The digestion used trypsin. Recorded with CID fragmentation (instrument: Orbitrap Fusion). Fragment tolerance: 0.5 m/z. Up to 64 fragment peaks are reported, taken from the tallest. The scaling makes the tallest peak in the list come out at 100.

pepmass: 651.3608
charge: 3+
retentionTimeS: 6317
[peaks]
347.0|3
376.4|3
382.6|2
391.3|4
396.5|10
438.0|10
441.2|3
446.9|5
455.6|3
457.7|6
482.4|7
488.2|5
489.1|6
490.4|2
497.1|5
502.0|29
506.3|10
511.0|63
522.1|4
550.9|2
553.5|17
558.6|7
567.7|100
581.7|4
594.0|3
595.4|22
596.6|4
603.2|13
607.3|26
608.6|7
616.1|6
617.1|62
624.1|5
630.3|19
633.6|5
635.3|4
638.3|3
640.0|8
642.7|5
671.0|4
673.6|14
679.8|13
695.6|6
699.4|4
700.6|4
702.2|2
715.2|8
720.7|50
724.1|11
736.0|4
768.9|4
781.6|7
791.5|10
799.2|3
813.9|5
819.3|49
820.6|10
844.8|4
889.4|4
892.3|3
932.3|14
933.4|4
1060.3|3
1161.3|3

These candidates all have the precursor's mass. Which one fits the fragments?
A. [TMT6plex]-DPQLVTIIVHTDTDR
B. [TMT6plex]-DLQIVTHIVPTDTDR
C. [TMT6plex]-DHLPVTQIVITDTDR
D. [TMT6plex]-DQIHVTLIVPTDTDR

Choice C ([TMT6plex]-DHLPVTQIVITDTDR). The b and y ions that match come to 8 for A, 8 for B, 25 for C and 7 for D.

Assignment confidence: high, 99%
Identified fragments:
| m/z | ion |
|---|---|
| 567.7 | b8++ |
| 511.0 | b7++ |
| 617.1 | b9++ |
| 720.7 | y6 |
| 819.3 | y7 |
| 502.0 | b7-H2O++ |
| 607.3 | y5 |
| 595.4 | b3 |
| 673.6 | b10++ |
| 679.8 | y12++ |
| 724.1 | b11++ |
| 396.5 | b5++ |
| 506.3 | y4 |
| 791.5 | b5 |
| 438.0 | b6-H2O++ |
| 781.6 | b12++ |
| 482.4 | b2 |
| 446.9 | b6++ |
| 736.0 | y13++ |
| 391.3 | y3 |
| 596.6 | b3 M+1 |